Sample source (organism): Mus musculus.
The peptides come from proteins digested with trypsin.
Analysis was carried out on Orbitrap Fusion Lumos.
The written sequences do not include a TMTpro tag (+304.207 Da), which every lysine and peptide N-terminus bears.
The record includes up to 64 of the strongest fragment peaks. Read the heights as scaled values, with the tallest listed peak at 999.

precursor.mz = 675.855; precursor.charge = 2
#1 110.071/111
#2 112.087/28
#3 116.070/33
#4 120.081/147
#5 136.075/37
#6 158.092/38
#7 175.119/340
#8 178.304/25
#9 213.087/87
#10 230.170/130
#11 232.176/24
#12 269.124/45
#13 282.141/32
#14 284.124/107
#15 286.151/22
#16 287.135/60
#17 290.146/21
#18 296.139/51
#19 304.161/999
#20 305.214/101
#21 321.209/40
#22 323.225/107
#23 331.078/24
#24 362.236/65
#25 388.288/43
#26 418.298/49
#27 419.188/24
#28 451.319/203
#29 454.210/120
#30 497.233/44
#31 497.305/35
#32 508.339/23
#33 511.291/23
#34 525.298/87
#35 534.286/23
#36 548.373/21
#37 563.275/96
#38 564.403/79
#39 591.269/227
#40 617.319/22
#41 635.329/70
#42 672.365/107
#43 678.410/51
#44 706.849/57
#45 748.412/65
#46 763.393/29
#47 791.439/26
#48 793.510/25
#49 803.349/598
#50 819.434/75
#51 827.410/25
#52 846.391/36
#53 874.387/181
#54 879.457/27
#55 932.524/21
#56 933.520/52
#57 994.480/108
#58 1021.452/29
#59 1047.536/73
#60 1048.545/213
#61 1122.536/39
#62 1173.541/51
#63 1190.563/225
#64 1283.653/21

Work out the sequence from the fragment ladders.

For precursor m/z 675.855 and charge 2+: neutral mass 1349.695 Da.

Starting from water plus a proton (19.018), the y series reads from the C-terminus:
y1 175.119: +156.101 = R
y2 304.161: +129.042 = E
y3 419.188: +115.027 = D
Remainder from the last y ion to MH+: 931.51 = an open gap

b ladder, starting at 1.007 for a proton, read from the N-terminus:
b1 362.236: +361.229 = G with the terminal +304.21
b2 525.298: +163.062 = Y
b3 672.365: +147.067 = F
b4 819.434: +147.069 = F
b5 932.524: +113.090 = L/I
b6 1047.536: +115.012 = D
Final b -> MH+ less water: 285.16 = a gap consistent with E + R, or V + W

Peptide matched to the spectrum: GYFFLDER, computed mass 1349.694 Da. Telling L from I takes more than these masses.

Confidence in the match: 99%
Explained peaks: 175.119 y1 | 304.161 y2 | 419.188 y3 | 362.236 b1 | 525.298 b2 | 672.365 b3 | 819.434 b4 | 932.524 b5 | 1047.536 b6 | 158.092 y1-NH3 | 286.151 y2-H2O | 287.135 y2-NH3 | 497.305 a2 | 791.439 a4 | 112.087 imm(R-NH3) | 120.081 imm(F) | 136.075 imm(Y) | 305.214 intact tag